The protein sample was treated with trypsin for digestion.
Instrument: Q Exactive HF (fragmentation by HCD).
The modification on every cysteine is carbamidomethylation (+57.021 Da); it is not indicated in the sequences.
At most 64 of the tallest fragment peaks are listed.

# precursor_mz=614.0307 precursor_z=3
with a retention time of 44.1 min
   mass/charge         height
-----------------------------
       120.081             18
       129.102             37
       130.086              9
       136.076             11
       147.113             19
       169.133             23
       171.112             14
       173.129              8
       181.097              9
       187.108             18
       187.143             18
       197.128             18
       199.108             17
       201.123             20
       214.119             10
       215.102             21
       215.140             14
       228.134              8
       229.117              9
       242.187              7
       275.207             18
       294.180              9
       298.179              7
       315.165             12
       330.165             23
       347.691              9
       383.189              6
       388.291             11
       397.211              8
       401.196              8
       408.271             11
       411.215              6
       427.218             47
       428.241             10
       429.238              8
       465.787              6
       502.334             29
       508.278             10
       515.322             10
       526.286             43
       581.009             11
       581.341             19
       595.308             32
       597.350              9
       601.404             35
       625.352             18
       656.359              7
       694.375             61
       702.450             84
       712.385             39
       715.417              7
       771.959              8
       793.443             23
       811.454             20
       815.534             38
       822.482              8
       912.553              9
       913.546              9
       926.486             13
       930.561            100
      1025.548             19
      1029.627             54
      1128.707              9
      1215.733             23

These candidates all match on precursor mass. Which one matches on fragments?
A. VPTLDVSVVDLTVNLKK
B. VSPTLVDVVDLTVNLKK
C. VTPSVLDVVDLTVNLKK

Answer: A

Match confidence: 90%
Runners-up: PVTLDVSVVDLTVNLKK (10%)
Matched peaks for the leading candidate: [(129.10, "y(1)-H2O"), (130.09, "y(1)-NH3"), (147.11, "y(1)"), (169.13, "a(2)"), (171.11, "int PT-CO"), (173.13, "int TV-CO"), (181.10, "int PT-H2O"), (187.11, "int VS"), (187.14, "int TL-CO"), (197.13, "b(2)"), (199.11, "int PT"), (201.12, "int TV"), (214.12, "int VN"), (215.10, "int DV"), (215.14, "int TL"), (228.13, "int NL"), (229.12, "int LD"), (242.19, "int LK"), (275.21, "y(2)"), (298.18, "b(3)"), (315.17, "int TVN"), (330.17, "int TLD"), (388.29, "y(3)"), (408.27, "y(7)++"), (427.22, "int PTLD"), (465.79, "y(8)++"), (502.33, "y(4)"), (508.28, "b(5)-H2O"), (515.32, "y(9)++"), (526.29, "b(5)"), (581.01, "y(16)+++"), (581.34, "y(16)+++ iso1"), (601.40, "y(5)"), (625.35, "b(6)"), (694.38, "b(7)-H2O"), (702.45, "y(6)"), (712.39, "b(7)"), (715.42, "y(13)++"), (771.96, "y(14)++"), (793.44, "b(8)-H2O"), (811.45, "b(8)"), (815.53, "y(7)"), (822.48, "y(15)++"), (912.55, "y(8)-H2O"), (930.56, "y(8)"), (1025.55, "b(10)"), (1029.63, "y(9)"), (1128.71, "y(10)"), (1215.73, "y(11)")]